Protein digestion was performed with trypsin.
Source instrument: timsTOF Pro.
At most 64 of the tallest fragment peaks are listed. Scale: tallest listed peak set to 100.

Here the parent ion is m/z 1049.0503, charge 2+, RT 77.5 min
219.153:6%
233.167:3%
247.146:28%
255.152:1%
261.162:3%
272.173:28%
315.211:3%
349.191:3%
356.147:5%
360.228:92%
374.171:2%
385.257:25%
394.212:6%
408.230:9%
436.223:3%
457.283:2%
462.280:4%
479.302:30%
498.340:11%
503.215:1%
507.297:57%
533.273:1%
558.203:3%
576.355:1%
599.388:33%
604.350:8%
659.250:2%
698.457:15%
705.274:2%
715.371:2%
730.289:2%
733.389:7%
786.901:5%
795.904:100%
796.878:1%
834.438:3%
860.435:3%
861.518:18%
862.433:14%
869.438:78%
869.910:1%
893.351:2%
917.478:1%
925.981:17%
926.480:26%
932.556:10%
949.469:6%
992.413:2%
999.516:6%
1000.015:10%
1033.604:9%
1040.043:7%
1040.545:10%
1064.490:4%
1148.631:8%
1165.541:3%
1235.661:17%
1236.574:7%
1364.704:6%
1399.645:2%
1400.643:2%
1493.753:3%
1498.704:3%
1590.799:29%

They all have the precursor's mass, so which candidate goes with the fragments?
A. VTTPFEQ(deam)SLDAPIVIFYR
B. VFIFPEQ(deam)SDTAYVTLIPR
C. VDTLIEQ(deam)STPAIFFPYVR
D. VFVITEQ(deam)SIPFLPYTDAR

Final answer: B, VFIFPEQ(deam)SDTAYVTLIPR.

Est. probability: 99%
Interpreted peaks:
233.167 internal-FI-CO
247.146 b_2
261.162 internal-FI
272.173 y_2
356.147 internal-PEQ(deam)
360.228 b_3
374.171 internal-FPE
385.257 y_3
408.230 internal-FIF
479.302 a_4
498.340 y_4
503.215 internal-FPEQ(deam)
507.297 b_4
558.203 internal-PEQ(deam)SD
576.355 a_5
599.388 y_5
604.350 b_5
659.250 internal-PEQ(deam)SDT
698.457 y_6
733.389 b_6
786.901 y_14-H2O²⁺
795.904 y_14²⁺
834.438 a_7
860.435 y_15-H2O²⁺
861.518 y_7
862.433 b_7
869.438 y_15²⁺
925.981 y_16²⁺
926.480 y_16²⁺+i
932.556 y_8
949.469 b_8
999.516 y_17²⁺
1000.015 y_17²⁺+i
1033.604 y_9
1040.043 precursor-H2O²⁺
1040.545 precursor-H2O²⁺+i
1064.490 b_9
1148.631 y_10
1165.541 b_10
1235.661 y_11
1236.574 b_11
1364.704 y_12
1399.645 b_12
1400.643 b_12+i
1493.753 y_13
1498.704 b_13
1590.799 y_14